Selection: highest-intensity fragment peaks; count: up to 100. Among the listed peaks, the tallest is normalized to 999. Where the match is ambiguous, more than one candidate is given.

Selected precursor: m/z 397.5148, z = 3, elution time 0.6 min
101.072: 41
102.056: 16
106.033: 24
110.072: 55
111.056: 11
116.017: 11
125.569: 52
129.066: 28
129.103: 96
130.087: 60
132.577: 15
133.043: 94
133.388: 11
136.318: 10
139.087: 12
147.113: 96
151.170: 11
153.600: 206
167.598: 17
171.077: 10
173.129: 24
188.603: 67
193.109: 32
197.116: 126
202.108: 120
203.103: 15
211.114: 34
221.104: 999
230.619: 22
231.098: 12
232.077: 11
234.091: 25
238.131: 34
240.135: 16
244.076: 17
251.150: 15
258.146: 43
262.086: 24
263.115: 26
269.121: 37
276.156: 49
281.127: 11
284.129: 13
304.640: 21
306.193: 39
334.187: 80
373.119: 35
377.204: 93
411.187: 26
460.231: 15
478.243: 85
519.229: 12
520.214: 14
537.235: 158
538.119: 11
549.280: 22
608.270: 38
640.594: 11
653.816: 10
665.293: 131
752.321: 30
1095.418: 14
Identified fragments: 147.113 = y1 +K, 276.156 = y2 +E, 377.204 = y3 +T, 537.235 = y4 +C[+57.0215], 269.121 = y4++, 129.103 = y1-H2O, 130.087 = y1-NH3, 258.146 = y2-H2O, 519.229 = y4-H2O, 520.214 = y4-NH3, 234.091 = b4-NH3++, 102.056 = immonium E, 110.072 = immonium H, 133.043 = immonium C(cam)
Matches:
1. HMTNAVC[+57.0215]TEK [0.99]
Modifications: carbamidomethylation on C7
Theoretical neutral mass: 1189.5220 Da
Precursor mass error: +0.5 ppm
Intensity explained: 24%
Taxon: Salmo salar
Measured neutral mass: 1189.523 Da
Order not shown by the fragments: H1-V6

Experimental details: This sample is of Salmo salar origin. Proteins were subjected to digestion with trypsin. The spectra come from Q Exactive, and fragmentation was by HCD.